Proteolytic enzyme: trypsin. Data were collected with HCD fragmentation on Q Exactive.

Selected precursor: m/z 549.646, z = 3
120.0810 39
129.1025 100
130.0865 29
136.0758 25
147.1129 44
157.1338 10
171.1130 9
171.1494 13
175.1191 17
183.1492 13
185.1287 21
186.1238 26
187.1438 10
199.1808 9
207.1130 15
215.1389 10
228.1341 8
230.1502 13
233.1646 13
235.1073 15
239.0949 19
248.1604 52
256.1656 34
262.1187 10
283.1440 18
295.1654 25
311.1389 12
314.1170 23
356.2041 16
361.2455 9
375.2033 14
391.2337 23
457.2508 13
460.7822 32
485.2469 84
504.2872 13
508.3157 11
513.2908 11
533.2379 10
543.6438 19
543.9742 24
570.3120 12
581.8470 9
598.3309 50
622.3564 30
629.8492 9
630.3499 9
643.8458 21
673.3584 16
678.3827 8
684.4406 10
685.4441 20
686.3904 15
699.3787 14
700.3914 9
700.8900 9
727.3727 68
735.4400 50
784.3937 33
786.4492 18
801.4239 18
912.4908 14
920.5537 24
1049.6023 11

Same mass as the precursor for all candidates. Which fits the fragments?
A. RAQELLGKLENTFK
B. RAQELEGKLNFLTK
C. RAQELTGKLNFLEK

Answer: B (RAQELEGKLNFLTK).

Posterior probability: 99%
Assigned peaks: 120.08 [immonium F] | 129.10 [y1-H2O] | 130.09 [y1-NH3] | 147.11 [y1] | 186.12 [int(GK)] | 187.14 [int(LT-CO)] | 215.14 [int(LT)] | 228.13 [int(LN)] | 230.15 [y2-H2O] | 248.16 [y2] | 262.12 [int(NF)] | 356.20 [b3] | 361.25 [y3] | 375.20 [int(LNF)] | 457.25 [a4] | 460.78 [y8 2+] | 485.25 [b4] | 504.29 [b9-H2O 2+] | 508.32 [y4] | 513.29 [b9 2+] | 543.64 [precursor-H2O 3+] | 543.97 [precursor-NH3 3+] | 570.31 [b10 2+] | 581.85 [y10 2+] | 598.33 [b5] | 622.36 [y5] | 643.85 [b11 2+] | 699.38 [a6] | 700.39 [b12 2+] | 700.89 [b12 2+ isotope] | 727.37 [b6] | 735.44 [y6] | 784.39 [b7] | 912.49 [b8] | 920.55 [y8] | 1049.60 [y9]